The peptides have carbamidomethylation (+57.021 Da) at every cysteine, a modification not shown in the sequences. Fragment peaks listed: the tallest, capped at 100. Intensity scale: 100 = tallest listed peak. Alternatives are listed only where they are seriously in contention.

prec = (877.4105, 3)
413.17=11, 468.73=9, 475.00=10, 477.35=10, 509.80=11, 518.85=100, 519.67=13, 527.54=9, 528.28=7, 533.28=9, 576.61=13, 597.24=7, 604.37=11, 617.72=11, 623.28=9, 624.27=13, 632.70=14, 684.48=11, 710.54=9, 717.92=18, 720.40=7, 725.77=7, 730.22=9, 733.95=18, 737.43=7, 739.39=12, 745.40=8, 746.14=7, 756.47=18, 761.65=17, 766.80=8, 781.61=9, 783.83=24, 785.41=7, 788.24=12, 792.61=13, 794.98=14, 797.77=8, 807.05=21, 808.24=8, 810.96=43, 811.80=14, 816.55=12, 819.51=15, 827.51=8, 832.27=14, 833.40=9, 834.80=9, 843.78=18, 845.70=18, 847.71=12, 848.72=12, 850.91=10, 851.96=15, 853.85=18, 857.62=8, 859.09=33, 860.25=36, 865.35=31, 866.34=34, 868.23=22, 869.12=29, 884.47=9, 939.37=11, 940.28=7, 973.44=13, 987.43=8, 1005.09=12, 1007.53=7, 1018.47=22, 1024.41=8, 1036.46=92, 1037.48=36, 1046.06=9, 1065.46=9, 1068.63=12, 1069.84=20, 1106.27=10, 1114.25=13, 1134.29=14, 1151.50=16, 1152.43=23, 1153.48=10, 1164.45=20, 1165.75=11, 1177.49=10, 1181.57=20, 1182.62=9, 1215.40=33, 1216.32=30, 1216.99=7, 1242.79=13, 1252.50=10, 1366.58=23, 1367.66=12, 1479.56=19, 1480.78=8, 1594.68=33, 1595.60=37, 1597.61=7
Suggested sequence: SLYEEWKEVSDIDPAEDEKGYK
Conf.: confident
Not ruled out: none
Mass error: +1.0 ppm
Measured neutral mass: 2629.210 Da
Order not fixed by the main ion series: S1-L2, Y3-E5, W6-K7, S10-D11, K19-Y21
Peak labels: 468.73 is b7^2, 518.85 is y9^2, 533.28 is b8^2, 624.27 is y5, 632.70 is y11^2, 733.95 is y13^2, 739.39 is y6, 783.83 is y14^2, 797.77 is b13^2, 810.96 is y20^3, 868.23 is y7, 939.37 is y8, 940.28 is y8 iso1, 1005.09 is y17^2, 1036.46 is y9, 1037.48 is y9 iso1, 1065.46 is b8, 1068.63 is b18^2, 1151.50 is y10, 1164.45 is b9, 1215.40 is y20^2, 1242.79 is b21^2, 1366.58 is b11, 1367.66 is b11 iso1, 1479.56 is b12, 1594.68 is b13, 1595.60 is b13 iso1

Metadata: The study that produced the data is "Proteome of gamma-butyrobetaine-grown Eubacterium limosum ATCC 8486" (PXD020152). The sample comes from Eubacterium limosum. The digest was prepared with trypsin. Instrument for these spectra: Orbitrap Fusion. Fragments were measured at unit resolution, so match them within 0.5 m/z.